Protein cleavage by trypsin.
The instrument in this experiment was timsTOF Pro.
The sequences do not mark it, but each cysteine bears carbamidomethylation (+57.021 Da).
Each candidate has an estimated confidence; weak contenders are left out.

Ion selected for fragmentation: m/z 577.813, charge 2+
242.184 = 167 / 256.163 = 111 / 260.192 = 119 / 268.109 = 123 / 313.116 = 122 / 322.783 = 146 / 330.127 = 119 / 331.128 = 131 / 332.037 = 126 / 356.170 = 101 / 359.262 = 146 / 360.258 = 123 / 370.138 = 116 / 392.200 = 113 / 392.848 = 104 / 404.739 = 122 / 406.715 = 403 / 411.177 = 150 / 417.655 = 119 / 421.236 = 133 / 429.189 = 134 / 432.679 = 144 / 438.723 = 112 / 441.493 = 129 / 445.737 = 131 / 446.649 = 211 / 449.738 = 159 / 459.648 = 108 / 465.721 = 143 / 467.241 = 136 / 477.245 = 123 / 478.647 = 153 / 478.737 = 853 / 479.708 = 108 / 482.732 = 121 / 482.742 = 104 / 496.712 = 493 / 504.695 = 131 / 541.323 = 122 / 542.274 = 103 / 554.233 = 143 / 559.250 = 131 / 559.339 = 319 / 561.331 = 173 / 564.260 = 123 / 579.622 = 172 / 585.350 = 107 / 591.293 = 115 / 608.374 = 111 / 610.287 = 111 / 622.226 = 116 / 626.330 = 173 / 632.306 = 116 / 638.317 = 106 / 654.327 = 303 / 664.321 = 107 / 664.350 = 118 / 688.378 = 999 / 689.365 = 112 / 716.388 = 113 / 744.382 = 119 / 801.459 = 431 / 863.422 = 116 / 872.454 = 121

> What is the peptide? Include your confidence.
(pyro)-QLELEEAVLK [high]

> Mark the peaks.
{"y6": 688.378, "y7": 801.459, "y5": 559.339, "y2-H2O": 242.184, "y3": 359.262, "b4": 467.241, "y5-H2O": 541.323, "y2": 260.192}

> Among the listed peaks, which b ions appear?
b4.

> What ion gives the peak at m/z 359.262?
Peak at m/z 359.262, assigned y3: the last 3 residues (VLK), charge 1+.

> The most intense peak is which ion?
The identity of the m/z 688.378 peak is y6: the last 6 residues (EEAVLK), charge 1+.

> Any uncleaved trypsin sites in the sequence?
No.